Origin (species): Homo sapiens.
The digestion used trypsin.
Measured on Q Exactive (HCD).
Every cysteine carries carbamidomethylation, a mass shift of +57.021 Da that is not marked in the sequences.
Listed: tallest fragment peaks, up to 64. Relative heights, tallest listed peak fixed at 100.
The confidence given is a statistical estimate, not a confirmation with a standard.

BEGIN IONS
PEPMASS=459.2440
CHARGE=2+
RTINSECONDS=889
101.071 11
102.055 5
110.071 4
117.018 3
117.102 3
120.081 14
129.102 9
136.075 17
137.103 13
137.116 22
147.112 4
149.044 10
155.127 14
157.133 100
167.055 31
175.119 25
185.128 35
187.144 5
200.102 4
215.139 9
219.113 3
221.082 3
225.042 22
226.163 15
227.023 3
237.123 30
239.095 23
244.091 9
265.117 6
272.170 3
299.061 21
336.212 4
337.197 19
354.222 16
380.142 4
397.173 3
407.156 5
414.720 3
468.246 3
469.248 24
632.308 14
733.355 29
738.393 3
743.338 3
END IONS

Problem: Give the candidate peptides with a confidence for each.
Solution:
1. ALTYDQAK(+8.01) | 99%

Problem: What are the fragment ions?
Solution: Q immonium at 101.071 | Y immonium at 136.075 | y1-H2O at 137.116 | y1 at 155.127 | a2 at 157.133 | b2 at 185.128 | int. LT-CO at 187.144 | int. QA at 200.102 | int. LT at 215.139 | y2 at 226.163 | int. TY-CO at 237.123 | int. DQ at 244.091 | int. TY at 265.117 | y3-H2O at 336.212 | y3-NH3 at 337.197 | y3 at 354.222 | int. TYD at 380.142 | int. YDQ at 407.156 | y7-H2O++ at 414.720 | y4 at 469.248 | y5 at 632.308 | y6 at 733.355

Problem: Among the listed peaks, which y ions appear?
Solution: y1, y2, y3, y4, y5 and y6.